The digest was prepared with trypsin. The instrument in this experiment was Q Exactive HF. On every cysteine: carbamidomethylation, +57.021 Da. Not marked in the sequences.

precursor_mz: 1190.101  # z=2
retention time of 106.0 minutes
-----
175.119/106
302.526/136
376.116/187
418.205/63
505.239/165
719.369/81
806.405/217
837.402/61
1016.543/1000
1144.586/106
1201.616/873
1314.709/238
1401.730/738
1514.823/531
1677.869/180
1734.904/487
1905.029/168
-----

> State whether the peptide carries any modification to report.
No modification to report.

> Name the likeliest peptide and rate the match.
{"MEDVGLGYLSLGQPLSTLSGGER": "secure"}

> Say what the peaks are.
y1 at 175.12 | y4 at 418.21 | y5 at 505.24 | y7 at 719.37 | y8 at 806.41 | y10 at 1016.54 | y11 at 1144.59 | y12 at 1201.62 | y13 at 1314.71 | y14 at 1401.73 | y15 at 1514.82 | y16 at 1677.87 | y17 at 1734.90 | y19 at 1905.03 | b3 at 376.12

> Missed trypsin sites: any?
None.

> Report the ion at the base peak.
The peak at m/z 1016.543 belongs to y10, i.e. the last 10 residues (PLSTLSGGER), charge 1+.